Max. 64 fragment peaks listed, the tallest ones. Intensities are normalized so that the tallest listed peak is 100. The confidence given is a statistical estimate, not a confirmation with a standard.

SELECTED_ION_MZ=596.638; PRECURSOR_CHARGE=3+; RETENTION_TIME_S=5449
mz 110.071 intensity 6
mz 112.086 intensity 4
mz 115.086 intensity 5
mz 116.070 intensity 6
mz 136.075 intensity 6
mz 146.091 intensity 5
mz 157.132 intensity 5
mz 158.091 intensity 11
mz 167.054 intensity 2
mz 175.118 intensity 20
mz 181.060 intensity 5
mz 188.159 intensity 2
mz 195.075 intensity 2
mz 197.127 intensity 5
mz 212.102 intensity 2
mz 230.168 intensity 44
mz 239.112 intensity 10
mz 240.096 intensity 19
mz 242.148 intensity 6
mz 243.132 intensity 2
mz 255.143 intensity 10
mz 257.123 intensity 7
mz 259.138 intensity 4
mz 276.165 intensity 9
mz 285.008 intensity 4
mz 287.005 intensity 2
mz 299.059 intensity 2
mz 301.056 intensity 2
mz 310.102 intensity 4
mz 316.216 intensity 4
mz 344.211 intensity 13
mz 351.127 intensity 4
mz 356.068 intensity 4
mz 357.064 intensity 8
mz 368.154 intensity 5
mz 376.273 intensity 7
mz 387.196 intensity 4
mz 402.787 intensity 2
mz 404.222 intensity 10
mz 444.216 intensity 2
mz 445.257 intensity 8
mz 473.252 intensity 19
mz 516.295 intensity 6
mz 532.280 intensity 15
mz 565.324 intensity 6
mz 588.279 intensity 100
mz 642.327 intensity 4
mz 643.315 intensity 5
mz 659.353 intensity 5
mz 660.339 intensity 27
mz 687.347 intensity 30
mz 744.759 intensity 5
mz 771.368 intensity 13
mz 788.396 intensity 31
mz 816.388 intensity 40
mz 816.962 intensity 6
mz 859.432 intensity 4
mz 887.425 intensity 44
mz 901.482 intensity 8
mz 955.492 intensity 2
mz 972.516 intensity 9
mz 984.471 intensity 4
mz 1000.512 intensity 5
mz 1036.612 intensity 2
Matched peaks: 112.09 = imm R-17; 158.09 = y1-17; 175.12 = y1; 230.17 = intact tag; 242.15 = internal LQ; 257.12 = internal QQ; 259.14 = y2-17; 276.17 = y2; 316.22 = a1; 344.21 = b1; 387.20 = y3-17; 404.22 = y3; 445.26 = a2; 473.25 = b2; 532.28 = y4; 588.28 = b3; 642.33 = y5-18; 643.32 = y5-17; 659.35 = a4; 660.34 = y5; 687.35 = b4; 771.37 = y6-17; 788.40 = y6; 816.39 = b5; 859.43 = a6; 887.43 = b6; 901.48 = y7; 955.49 = y8-17; 972.52 = y8; 1000.51 = b7
Plausible peptides:
1. [+229.1629]-NEDVEALQQQQTR | near certain, 99%
Calculated monoisotopic mass: 1786.9012 Da | Matched intensity: 75% | Cleavages seen: 12 of 12 | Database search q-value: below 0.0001

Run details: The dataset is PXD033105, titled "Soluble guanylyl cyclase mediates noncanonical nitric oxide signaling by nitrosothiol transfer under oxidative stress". Organisms in this study: Mus musculus and Rattus norvegicus. Enzyme used for proteolysis: trypsin. The instrument was Q Exactive HF.